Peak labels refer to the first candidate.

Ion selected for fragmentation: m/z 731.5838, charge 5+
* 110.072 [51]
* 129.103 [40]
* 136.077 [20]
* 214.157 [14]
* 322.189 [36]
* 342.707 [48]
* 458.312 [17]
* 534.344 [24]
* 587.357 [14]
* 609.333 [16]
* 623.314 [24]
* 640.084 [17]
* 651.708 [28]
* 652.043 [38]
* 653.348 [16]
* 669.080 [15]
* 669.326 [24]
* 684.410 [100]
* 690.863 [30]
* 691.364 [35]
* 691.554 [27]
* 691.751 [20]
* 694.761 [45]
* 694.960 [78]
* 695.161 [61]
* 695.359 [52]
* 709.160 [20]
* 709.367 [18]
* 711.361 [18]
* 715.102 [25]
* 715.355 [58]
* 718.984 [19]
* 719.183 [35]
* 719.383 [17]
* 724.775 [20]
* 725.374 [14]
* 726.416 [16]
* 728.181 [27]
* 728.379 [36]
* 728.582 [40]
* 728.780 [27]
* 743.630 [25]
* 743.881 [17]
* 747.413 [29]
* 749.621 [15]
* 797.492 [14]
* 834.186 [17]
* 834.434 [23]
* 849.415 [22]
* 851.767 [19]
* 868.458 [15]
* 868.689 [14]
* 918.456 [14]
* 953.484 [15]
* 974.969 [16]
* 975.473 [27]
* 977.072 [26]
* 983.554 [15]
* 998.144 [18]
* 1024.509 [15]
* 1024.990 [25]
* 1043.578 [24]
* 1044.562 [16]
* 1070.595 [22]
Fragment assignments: 110.072 is imm(H); 136.077 is imm(Y); 322.189 is b3; 342.707 is y6^2; 458.312 is y4; 534.344 is b5; 587.357 is y5; 609.333 is b11^2; 684.410 is y6; 690.863 is b12^2; 691.364 is b12^2 iso1; 694.761 is y30^5; 694.960 is y30^5 iso1; 695.161 is y30^5 iso2; 695.359 is y30^5 iso3; 728.181 is precursor-17^5; 728.379 is precursor-17^5 iso1; 728.582 is precursor-17^5 iso2; 728.780 is precursor-17^5 iso3; 747.413 is b13^2; 797.492 is y7; 849.415 is y15^2; 974.969 is y17^2; 975.473 is y17^2 iso1; 983.554 is y9; 998.144 is y26^3; 1024.509 is y18^2; 1070.595 is y10
Ranked matches:
#1 LAHLVKPEDVDYLIVNHVEM(+15.99)DHSGELPELVAR, 0.90
Formula: C162H257N43O51S
Calculated mass: 3652.8559 Da
Bonds covered: 16 of 31
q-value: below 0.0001
Measured neutral mass: 3652.883 Da
Order not fixed by the main ion series: L1-A2, L4-V5, P7-D11, N16-H17, V18-H22, G24-E25, L29-R32

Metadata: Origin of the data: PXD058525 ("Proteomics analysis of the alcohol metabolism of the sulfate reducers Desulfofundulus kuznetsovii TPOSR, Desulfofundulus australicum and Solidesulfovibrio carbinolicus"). Experimental condition: material: cells; genotype: wild type; treatment: electron donor: methanol; dose: 20 mM; medium: sulfate basal medium with cobalt and vitamin B12; time: mid-exponential phase. Proteins were subjected to digestion with trypsin. Spectra were acquired by HCD fragmentation; the instrument was Orbitrap Exploris 480.